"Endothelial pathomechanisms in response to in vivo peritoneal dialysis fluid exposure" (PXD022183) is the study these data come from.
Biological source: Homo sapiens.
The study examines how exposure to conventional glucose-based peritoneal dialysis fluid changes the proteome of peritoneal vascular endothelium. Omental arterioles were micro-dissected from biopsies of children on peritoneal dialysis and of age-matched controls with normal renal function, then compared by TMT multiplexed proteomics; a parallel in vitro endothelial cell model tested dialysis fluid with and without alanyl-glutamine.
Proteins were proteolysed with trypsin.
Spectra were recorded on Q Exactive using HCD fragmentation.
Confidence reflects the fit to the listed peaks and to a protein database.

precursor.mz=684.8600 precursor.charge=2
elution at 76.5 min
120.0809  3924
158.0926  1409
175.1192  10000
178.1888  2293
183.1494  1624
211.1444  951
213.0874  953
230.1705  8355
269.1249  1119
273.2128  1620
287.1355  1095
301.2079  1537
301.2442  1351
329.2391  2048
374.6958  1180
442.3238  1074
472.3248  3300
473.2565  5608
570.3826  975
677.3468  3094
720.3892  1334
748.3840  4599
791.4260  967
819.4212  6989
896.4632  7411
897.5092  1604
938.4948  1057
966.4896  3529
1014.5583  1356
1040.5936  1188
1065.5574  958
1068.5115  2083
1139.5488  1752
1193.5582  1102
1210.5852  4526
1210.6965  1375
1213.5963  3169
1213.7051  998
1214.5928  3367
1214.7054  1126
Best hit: (+229.16)-AGDFGAAFVER [99%]
Calculated monoisotopic mass: 1367.7037 Da
Protein match: 5-oxoprolinase (OPLAH, O14841)
Taxon: Homo sapiens
Measured neutral mass: 1367.705 Da
Order not shown by the fragments: G2-D3, F4-G5
What each peak is: imm F 120.0809 | y_1-NH3 158.0926 | y_1 175.1192 | intact tag 230.1705 | a_1 273.2128 | y_2-NH3 287.1355 | b_1 301.2079 | b_3 473.2565 | b_5 677.3468 | a_6 720.3892 | b_6 748.3840 | a_7 791.4260 | b_7 819.4212 | y_8 896.4632 | a_8 938.4948 | b_8 966.4896 | b_9 1065.5574 | y_10 1068.5115